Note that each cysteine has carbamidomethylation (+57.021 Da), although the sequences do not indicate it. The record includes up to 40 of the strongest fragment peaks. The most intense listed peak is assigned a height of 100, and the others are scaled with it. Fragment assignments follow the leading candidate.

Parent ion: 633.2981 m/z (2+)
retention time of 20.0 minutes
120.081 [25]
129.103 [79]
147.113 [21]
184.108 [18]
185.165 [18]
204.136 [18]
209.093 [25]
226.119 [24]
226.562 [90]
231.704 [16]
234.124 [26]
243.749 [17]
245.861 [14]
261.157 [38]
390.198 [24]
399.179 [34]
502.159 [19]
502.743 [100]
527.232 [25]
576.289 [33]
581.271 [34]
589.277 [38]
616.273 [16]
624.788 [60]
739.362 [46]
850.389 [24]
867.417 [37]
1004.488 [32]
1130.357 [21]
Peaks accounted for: [(147.113, "y1"), (204.136, "y2"), (261.157, "y3"), (390.198, "y4"), (576.289, "y6"), (739.362, "y7"), (867.417, "y8"), (1004.488, "y9"), (502.743, "y9^2+"), (399.179, "b3"), (527.232, "b4"), (129.103, "y1-H2O"), (850.389, "y8-NH3"), (234.124, "a2"), (624.788, "prec-NH3^2+"), (120.081, "immonium F")]
Hits:
#1 NFHQYSVEGGK (near certain)
Modified residues: none
Theoretical neutral mass: 1264.5836 Da
Bond coverage: 8 of 10
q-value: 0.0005
From protein: Protein S100-A14 (S100A14, Q9HCY8)
Location: 28-38
Organism: Homo sapiens

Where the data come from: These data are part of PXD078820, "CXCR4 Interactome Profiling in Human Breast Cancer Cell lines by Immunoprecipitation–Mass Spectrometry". Derived from Homo sapiens. Recorded for this sample: material: breast cancer cells; treatment: IgG control immunoprecipitation. Proteolytic enzyme: trypsin. Mass spectrometer Q Exactive HF, fragmentation HCD.